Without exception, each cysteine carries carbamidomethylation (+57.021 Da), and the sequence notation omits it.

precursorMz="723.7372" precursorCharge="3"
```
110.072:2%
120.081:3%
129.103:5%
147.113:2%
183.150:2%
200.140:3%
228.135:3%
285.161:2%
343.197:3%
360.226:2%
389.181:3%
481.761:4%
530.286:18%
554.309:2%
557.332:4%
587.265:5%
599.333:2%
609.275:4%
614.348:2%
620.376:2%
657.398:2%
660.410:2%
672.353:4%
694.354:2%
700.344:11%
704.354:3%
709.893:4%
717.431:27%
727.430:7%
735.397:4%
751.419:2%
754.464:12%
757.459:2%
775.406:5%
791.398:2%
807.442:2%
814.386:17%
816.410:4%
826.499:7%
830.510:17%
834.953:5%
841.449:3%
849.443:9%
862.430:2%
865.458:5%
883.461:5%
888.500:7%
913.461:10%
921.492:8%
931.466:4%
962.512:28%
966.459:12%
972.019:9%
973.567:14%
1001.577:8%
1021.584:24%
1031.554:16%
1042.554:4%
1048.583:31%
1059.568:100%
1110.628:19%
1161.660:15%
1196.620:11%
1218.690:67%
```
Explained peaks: 147.113 -> y1, 360.226 -> y3, 620.376 -> y5, 751.419 -> y6, 865.458 -> y7, 962.512 -> y8, 481.761 -> y8(2+), 1059.568 -> y9, 530.286 -> y9(2+), 1196.620 -> y10, 672.353 -> y11(2+), 343.197 -> b3, 557.332 -> b5, 614.348 -> b6, 727.430 -> b7, 826.499 -> b8, 973.567 -> b9, 1110.628 -> b10, 709.893 -> b13(2+), 775.406 -> b14(2+), 129.103 -> y1-H2O, 1042.554 -> y9-NH3, 200.140 -> int IN-CO, 228.135 -> int IN, 587.265 -> int PPNMF, 700.344 -> int PPNMFI, 110.072 -> imm(H), 120.081 -> imm(F)
Likeliest peptide: KVDTIGLVFHPPNMFINVK, probability 0.99
Modifications: none
Error: +3.8 ppm
Share of listed intensity explained: 45%
Cleavages seen: 13 of 18
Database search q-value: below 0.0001
Observed mass: 2168.190 Da

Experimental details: Species listed for the study: Homo sapiens and Toxoplasma gondii RH. Sample conditions: strain: RH AP2XII-1 mAID / AP2XI-2 mAID; material: infected human foreskin fibroblast cells; genotype: AP2XII-1 and AP2XI-2 conditional double knockdown (auxin-inducible degron); treatment: indole-3-acetic acid (AP2 depletion); time: 48 h; medium: DMEM with 10% fetal bovine serum. Digestion protease: trypsin. Instrument = Q Exactive HF.